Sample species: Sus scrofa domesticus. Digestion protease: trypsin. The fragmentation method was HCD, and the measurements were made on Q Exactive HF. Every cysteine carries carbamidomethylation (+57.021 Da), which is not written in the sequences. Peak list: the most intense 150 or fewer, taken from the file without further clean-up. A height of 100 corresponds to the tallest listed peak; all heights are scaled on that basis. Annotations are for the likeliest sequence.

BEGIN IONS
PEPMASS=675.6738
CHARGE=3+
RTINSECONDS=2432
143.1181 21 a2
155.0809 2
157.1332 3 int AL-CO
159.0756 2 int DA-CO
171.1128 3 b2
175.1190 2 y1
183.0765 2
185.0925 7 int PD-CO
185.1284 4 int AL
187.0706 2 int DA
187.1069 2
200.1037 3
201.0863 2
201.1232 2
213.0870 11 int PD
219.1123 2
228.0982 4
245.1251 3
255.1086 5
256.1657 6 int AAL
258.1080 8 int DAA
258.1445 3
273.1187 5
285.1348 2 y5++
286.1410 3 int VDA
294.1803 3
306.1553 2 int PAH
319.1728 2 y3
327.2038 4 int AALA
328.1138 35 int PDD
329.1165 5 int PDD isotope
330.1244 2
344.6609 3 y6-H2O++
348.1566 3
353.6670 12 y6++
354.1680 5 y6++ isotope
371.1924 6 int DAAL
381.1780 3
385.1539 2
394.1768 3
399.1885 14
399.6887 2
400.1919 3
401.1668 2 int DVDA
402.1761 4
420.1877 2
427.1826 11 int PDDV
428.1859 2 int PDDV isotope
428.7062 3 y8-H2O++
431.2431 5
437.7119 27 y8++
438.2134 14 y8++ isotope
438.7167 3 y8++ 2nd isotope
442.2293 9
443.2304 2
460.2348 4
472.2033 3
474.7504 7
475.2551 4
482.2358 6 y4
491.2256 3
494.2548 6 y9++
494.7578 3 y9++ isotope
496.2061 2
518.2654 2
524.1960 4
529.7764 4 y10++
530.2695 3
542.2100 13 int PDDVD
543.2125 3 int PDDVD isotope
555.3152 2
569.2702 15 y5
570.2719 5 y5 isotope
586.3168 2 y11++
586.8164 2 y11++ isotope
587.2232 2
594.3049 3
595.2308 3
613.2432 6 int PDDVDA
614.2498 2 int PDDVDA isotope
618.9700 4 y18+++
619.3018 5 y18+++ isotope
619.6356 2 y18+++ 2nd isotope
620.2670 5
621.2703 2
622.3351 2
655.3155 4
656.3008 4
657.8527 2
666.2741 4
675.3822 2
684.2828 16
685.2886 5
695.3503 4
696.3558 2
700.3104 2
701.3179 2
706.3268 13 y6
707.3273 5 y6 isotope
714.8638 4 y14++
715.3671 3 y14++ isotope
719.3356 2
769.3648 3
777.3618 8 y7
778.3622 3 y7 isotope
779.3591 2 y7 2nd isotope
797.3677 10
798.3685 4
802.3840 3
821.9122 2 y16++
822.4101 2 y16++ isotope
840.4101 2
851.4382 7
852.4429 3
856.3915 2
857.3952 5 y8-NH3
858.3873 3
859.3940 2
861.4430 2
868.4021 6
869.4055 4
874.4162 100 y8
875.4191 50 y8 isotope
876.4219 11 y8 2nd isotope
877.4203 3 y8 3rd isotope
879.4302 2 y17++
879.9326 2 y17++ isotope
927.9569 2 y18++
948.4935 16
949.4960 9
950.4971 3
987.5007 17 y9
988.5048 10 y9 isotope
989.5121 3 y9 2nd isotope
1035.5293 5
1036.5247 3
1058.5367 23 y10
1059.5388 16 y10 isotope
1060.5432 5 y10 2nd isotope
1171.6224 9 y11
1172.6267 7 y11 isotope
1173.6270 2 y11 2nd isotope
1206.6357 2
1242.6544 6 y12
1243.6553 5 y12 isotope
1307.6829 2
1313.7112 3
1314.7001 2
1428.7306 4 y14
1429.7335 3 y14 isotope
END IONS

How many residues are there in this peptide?
It contains 20 residues.

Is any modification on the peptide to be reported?
Nope.

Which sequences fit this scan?
GIPDDVDAALALPAHSYSGR [0.99]